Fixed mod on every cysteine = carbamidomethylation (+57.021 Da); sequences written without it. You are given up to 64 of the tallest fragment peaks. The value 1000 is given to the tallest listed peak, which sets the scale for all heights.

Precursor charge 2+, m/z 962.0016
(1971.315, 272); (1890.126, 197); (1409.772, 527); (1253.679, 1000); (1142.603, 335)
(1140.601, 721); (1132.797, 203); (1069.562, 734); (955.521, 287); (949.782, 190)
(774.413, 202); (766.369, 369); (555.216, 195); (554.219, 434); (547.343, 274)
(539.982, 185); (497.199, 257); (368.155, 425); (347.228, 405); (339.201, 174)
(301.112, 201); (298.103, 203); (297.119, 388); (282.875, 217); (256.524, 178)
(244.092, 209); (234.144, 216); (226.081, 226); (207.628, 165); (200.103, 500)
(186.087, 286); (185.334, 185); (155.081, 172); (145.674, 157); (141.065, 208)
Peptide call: AGAANEGVLANFFNSLLSK
Reliability: confident, 99%
Mods: none; Molecular formula: C86H135N23O27; Calculated monoisotopic mass: 1921.9898 Da; Explained intensity: 65%; Backbone bonds with an ion: 9 of 18; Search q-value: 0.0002; Species: Sparus aurata; Observed mass: 1921.989 Da
Fragment matches:
y11	1253.679
y9	1069.562
y10	1140.601
y13	1409.772
b3	200.103
b7-NH3	554.219
b5-NH3	368.155
y3	347.228
b9-NH3	766.369
y8	955.521
internal AN	186.087
y5	547.343
b6-NH3	497.199
internal NE-H2O	226.081
y2	234.144
internal NE	244.092
internal NEG	301.112

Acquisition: Sample organism: Sparus aurata. Recorded for this sample: material: skin mucus; treatment: hypoxia. Cleavage enzyme: trypsin. Note that the instrument was Q Exactive.